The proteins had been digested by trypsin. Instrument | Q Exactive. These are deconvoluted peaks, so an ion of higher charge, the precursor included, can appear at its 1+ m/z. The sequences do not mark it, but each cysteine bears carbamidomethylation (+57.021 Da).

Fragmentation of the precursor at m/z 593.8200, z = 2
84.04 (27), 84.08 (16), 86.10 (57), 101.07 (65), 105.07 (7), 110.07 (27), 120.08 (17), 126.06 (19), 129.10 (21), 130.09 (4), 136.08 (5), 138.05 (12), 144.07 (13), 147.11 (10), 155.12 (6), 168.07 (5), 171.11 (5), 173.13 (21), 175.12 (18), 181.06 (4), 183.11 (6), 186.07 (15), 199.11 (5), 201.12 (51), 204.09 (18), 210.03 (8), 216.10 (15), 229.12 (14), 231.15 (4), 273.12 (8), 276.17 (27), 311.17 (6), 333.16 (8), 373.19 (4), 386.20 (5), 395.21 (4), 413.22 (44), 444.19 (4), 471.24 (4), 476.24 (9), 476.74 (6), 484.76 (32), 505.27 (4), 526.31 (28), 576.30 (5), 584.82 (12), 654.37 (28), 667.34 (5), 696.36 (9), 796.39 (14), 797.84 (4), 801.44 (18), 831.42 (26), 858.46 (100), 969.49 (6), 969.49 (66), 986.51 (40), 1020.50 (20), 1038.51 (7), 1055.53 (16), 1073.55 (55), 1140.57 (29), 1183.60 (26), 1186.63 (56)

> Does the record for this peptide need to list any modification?
No modifications to list.

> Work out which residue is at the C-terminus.
Arginine [R].

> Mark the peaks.
| m/z | ion |
|---|---|
| 175.12 | y1 |
| 276.17 | y2 |
| 413.22 | y3 |
| 526.31 | y4 |
| 654.37 | y5 |
| 801.44 | y6 |
| 858.46 | y7 |
| 986.51 | y8 |
| 1073.55 | y9 |
| 201.12 | b2 |
| 386.20 | b4 |
| 395.21 | y3-18 |
| 969.49 | y8-17 |
| 484.76 | y8-18^2 |
| 1055.53 | y9-18 |
| 183.11 | b2-18 |
| 311.17 | b3-18 |
| 173.13 | a2 |
| 584.82 | precursor-18^2 |
| 1186.63 | precursor |
| 216.10 | int(SQ) |
| 273.12 | int(SQG) |
| 333.16 | int(QGF) |
| 84.04 | imm(Q-17) |
| 86.10 | imm(L/I) |
| 101.07 | imm(Q) |
| 110.07 | imm(H) |
| 120.08 | imm(F) |

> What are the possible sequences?
LSQGFQIHTR
Estimated probability: 0.99